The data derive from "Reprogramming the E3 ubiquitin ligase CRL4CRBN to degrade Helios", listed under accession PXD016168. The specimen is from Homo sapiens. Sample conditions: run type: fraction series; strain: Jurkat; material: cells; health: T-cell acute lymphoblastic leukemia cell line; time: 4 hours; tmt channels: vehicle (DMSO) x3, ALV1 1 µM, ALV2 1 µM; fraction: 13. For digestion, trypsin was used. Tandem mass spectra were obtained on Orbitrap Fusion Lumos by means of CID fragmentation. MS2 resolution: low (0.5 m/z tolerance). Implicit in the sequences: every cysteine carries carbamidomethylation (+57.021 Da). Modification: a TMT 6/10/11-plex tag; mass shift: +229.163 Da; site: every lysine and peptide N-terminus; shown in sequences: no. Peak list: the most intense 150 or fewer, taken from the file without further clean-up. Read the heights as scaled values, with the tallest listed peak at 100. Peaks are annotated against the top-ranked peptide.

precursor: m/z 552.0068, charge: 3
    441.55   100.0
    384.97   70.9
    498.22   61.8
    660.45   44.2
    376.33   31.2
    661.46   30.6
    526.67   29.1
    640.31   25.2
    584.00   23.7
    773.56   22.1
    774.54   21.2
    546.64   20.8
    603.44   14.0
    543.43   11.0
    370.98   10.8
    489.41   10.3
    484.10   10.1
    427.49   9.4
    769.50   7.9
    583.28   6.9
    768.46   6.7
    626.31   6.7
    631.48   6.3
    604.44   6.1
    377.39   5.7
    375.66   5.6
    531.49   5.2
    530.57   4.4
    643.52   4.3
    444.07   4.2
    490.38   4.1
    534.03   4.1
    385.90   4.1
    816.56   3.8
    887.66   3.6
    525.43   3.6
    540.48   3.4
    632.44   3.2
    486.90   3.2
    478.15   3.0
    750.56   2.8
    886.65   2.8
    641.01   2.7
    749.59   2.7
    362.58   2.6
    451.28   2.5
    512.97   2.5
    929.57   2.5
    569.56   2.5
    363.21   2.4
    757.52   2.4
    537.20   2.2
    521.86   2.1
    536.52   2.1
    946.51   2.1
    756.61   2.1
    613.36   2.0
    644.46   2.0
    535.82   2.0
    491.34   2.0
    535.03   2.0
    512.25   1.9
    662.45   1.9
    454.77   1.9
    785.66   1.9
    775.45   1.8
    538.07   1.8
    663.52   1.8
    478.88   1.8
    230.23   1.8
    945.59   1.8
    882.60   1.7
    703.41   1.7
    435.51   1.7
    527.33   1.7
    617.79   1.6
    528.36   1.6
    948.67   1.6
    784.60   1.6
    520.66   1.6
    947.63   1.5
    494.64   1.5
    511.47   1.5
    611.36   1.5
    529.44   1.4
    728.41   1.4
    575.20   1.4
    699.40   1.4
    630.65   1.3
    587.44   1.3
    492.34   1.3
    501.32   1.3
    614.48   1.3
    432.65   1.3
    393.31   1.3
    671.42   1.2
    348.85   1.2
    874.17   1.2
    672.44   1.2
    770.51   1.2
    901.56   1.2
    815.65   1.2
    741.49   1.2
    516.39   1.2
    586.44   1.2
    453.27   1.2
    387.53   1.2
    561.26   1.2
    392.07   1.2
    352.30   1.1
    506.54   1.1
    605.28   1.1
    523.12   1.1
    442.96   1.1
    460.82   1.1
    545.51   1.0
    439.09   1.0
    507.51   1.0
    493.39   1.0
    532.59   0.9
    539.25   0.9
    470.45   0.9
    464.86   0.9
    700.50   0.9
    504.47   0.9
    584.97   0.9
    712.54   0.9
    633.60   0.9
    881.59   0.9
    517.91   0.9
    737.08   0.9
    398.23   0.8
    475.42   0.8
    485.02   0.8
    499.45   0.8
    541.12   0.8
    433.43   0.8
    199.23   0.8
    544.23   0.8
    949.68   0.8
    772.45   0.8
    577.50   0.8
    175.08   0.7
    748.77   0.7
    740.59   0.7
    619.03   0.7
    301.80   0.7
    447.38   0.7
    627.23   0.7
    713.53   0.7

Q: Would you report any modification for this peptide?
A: Negative.

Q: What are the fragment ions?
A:
376.33 y1
377.39 y1 isotope
384.97 b5²⁺
441.55 b6²⁺
489.41 y2
490.38 y2 isotope
498.22 b7²⁺
526.67 b8²⁺
603.44 y3
604.44 y3 isotope
613.36 b4-H2O
631.48 b4
632.44 b4 isotope
640.31 b10²⁺
660.45 y4
768.46 b5
773.56 y5
886.65 y6

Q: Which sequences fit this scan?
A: NVSTHLIGNIK
How sure: 99%
Could also be: nothing close

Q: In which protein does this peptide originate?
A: KICSTOR complex protein ITFG2 (ITFG2, Q969R8), residues 253 to 263.

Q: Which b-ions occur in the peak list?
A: b4, b5, b6, b7, b8 and b10.